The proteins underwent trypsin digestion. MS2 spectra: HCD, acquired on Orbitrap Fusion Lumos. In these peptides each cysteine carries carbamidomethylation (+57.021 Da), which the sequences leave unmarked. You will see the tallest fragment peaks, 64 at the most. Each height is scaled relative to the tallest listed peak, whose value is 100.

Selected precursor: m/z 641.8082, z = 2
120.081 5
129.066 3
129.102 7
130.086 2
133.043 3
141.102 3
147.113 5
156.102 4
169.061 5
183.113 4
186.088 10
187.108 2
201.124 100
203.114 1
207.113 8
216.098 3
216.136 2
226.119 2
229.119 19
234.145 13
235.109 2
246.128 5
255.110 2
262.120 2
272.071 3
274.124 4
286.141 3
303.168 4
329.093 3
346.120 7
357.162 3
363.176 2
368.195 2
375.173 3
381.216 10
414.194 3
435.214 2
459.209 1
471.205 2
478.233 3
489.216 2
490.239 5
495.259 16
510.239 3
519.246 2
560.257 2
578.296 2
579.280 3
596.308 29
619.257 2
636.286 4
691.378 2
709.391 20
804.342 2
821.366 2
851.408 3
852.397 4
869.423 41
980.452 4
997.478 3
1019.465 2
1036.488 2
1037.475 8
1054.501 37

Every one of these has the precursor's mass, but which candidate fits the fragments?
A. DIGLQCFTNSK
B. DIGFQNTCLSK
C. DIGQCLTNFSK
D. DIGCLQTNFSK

Choose C, DIGQCLTNFSK.

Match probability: 99%
Explained peaks: 147.11 is y1 | 234.15 is y2 | 381.22 is y3 | 495.26 is y4 | 596.31 is y5 | 709.39 is y6 | 869.42 is y7 | 435.21 is y7++ | 997.48 is y8 | 1054.50 is y9 | 229.12 is b2 | 286.14 is b3 | 414.19 is b4 | 129.10 is y1-H2O | 130.09 is y1-NH3 | 216.14 is y2-H2O | 478.23 is y4-NH3 | 578.30 is y5-H2O | 579.28 is y5-NH3 | 691.38 is y6-H2O | 851.41 is y7-H2O | 852.40 is y7-NH3 | 980.45 is y8-NH3 | 490.24 is y8-H2O++ | 1036.49 is y9-H2O | 1037.48 is y9-NH3 | 519.25 is y9-NH3++ | 201.12 is a2 | 186.09 is internal GQ | 207.11 is internal FS-CO | 216.10 is internal TN | 235.11 is internal FS | 246.13 is internal CL-CO | 262.12 is internal NF | 274.12 is internal CL | 346.12 is internal GQC | 357.16 is internal CLT-H2O | 375.17 is internal CLT | 489.22 is internal CLTN | 120.08 is Imm-F | 133.04 is Imm-C(cam)